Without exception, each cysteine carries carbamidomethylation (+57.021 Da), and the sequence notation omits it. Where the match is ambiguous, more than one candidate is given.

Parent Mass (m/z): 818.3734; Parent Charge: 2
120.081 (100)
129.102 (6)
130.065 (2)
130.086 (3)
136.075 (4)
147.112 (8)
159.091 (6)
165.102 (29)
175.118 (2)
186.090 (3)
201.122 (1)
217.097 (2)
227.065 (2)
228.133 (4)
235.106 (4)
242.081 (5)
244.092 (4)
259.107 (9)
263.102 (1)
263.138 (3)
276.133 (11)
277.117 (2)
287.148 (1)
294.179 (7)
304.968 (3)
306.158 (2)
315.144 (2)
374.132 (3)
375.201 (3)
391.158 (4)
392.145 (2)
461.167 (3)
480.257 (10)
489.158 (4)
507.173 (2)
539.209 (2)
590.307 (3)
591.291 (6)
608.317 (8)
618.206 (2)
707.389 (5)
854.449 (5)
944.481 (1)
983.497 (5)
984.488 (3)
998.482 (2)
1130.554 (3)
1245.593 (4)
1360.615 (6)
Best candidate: FQDN(deam)FEFVQWFK [99%]
Formula: C81H102N16O21
Monoisotopic mass: 1634.7405 Da
Matched intensity: 78%
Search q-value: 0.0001
From protein: Microtubule-associated protein RP/EB family member 1 (Mapre1, Q61166)
Residues: 101-112
Taxon: Mus musculus
Neutral mass: 1634.732 Da
Labelled peaks: 120.081: imm. F | 129.102: y1-H2O | 130.086: y1-NH3 | 147.112: y1 | 159.091: imm. W | 228.133: int(VQ) | 235.106: int(N(deam)F-CO) | 244.092: int(QD) | 259.107: b2-NH3 | 263.102: int(N(deam)F) | 276.133: b2 | 277.117: int(FE) | 287.148: int(QW-CO) | 294.179: y2 | 315.144: int(QW) | 374.132: b3-NH3 | 375.201: int(FVQ) | 391.158: b3 | 392.145: int(N(deam)FE) | 480.257: y3 | 489.158: b4-NH3 | 507.173: int(DN(deam)FE) | 539.209: int(N(deam)FEF) | 590.307: y4-H2O | 591.291: y4-NH3 | 608.317: y4 | 707.389: y5 | 854.449: y6 | 983.497: y7 | 1130.554: y8 | 1245.593: y9 | 1360.615: y10

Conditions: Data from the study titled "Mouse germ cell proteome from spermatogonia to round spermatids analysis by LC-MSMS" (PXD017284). The sample was taken from Mus musculus. The sample: material: male germ cells; fraction: fraction 3. Proteins were subjected to digestion with trypsin. MS2 spectra: HCD, acquired on Q Exactive HF.